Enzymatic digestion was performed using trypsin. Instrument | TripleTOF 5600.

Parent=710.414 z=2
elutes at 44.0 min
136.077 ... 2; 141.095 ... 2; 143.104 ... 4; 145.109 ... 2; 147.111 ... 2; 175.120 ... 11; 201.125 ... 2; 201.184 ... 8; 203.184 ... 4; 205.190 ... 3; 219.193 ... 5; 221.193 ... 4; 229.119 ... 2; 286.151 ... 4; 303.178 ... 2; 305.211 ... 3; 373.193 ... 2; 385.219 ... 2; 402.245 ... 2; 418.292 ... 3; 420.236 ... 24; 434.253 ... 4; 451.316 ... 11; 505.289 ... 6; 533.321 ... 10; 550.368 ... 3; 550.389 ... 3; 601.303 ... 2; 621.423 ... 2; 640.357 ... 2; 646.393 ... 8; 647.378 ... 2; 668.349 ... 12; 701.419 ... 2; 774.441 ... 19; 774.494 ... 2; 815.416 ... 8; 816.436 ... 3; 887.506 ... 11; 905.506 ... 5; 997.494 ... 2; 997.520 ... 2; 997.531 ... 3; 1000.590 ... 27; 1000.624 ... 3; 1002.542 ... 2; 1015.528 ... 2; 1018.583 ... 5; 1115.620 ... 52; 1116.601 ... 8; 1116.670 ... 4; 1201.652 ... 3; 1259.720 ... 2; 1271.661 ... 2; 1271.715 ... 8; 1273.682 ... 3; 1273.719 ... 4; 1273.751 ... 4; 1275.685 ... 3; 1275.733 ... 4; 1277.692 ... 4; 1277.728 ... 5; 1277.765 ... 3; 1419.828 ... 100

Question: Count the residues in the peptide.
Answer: 9 amino acid residues.

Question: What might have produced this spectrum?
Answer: [+304.2054]-DLIQMLVQR
Match confidence: confident
Other possibilities: none found

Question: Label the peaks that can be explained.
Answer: 175.120: y1; 303.178: y2; 402.245: y3; 774.441: y6; 887.506: y7; 1000.590: y8; 420.236: b1; 533.321: b2; 905.506: b5; 1018.583: b6; 286.151: y2-17; 385.219: y3-17; 701.419: precursor-18^2; 1419.828: precursor; 305.211: whole tag

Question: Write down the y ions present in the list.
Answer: y1, y2, y3, y6, y7 and y8.

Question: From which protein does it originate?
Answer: DNA topoisomerase 2 (TOP2B, A0ABI7X2W7), residues 1091 to 1099.